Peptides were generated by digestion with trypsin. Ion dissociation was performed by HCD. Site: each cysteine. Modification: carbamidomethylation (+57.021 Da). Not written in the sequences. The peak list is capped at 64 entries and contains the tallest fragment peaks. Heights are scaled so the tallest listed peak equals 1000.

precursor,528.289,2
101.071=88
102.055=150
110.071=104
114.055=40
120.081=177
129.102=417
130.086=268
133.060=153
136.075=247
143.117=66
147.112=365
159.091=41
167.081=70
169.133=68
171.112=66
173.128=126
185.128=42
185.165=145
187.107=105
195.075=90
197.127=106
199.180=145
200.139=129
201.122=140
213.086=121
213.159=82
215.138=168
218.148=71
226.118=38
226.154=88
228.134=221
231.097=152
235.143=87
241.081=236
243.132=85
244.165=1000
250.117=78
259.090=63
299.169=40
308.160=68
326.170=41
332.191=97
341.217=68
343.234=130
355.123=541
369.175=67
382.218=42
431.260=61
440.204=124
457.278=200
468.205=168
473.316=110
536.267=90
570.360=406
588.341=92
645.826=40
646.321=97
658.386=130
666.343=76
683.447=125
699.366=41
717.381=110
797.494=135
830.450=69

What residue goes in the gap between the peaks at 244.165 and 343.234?
The gap is 99.069, which matches valine (V), residue mass 99.068.

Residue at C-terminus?
Lysine (K).

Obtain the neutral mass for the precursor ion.
Result 1054.563 Da; calc: (m/z − 1.00728) × 2.

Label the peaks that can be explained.
y1 (147.112) | y2 (244.165) | y3 (343.234) | y4 (457.278) | y5 (570.360) | y6 (683.447) | y7 (797.494) | b2 (259.090) | y1-H2O (129.102) | y1-NH3 (130.086) | y2-H2O (226.154) | b2-H2O (241.081) | b3-H2O (355.123) | b4-H2O (468.205) | a1 (102.055) | a2 (231.097) | internal VP-CO (169.133) | internal VP (197.127) | internal NL-CO (200.139) | internal NL (228.134) | internal NLL (341.217)

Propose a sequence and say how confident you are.
EENLLNVPK
How sure: 0.99
Could also be: n/a

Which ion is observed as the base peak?
m/z: 244.165 | Ion: y2 | Description: the last 2 residues (PK), charge 1+

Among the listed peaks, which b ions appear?
b2.

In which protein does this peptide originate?
CREB-regulated transcription coactivator 3 (CRTC3, Q6UUV7), residues 214 to 222.

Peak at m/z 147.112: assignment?
Assignment for m/z 147.112: y1, i.e. the last residue (K), charge 1+.